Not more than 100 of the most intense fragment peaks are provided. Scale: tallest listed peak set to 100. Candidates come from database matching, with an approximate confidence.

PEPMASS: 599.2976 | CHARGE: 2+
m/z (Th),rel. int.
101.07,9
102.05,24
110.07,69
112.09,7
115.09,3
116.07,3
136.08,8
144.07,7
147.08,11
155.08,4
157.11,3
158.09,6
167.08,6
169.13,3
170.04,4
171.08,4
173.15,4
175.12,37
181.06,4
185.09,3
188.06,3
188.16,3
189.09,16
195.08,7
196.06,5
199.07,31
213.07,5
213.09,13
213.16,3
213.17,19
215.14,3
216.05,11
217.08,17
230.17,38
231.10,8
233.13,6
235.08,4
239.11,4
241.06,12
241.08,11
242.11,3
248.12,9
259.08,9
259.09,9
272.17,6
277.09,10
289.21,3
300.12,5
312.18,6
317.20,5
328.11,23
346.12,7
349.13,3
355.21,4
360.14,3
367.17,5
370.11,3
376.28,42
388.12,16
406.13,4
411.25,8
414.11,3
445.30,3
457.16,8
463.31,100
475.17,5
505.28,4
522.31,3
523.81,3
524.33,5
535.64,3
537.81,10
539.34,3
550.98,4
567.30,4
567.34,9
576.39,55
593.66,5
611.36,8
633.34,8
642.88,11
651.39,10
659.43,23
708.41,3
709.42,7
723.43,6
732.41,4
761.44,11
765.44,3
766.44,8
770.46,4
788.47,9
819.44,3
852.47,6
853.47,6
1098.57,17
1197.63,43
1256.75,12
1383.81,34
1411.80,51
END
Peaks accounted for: [(376.28, "y1 +K(+229.16)"), (463.31, "y2 +S"), (576.39, "y3 +L"), (723.43, "y4 +M(+15.99)"), (852.47, "y5 +E"), (217.08, "b2 +DT"), (346.12, "b3 +E"), (475.17, "b4 +E"), (445.30, "y2-H2O"), (659.43, "y4-CH4SO"), (788.47, "y5-CH4SO"), (199.07, "b2-H2O"), (328.11, "b3-H2O"), (457.16, "b4-H2O"), (189.09, "a2"), (567.30, "precursor-CH4SO 2+"), (360.14, "internal-TEE"), (388.12, "internal-EEM(+15.99)-H2O"), (406.13, "internal-EEM(+15.99)"), (102.05, "Imm-E"), (230.17, "tag ion"), (853.47, "y5 isotope")]
Top candidate: DTEEM(+15.99)LSK(+229.16) 99%
Modifications: oxidation on M5 and a TMT 6/10/11-plex tag on K8
Elemental formula: C46[13C]4H85N10[15N]O20S
Theoretical neutral mass: 1196.5798 Da
Organism: Homo sapiens
Measured neutral mass: 1196.581 Da
Order not fixed by the main ion series: D1-T2

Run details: Taxon: Homo sapiens. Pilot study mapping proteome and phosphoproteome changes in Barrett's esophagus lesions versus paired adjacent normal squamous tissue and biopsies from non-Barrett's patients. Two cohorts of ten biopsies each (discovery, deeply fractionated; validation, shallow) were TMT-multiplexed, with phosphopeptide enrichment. The sample: material: esophageal biopsy; multiplexed: Barrett's esophagus, paired adjacent normal and non-Barrett's control biopsies. The digesting enzyme was trypsin. Spectra were acquired on Q Exactive HF-X. Processing: isotope clusters collapsed and converted to charge 1; other peaks left as measured.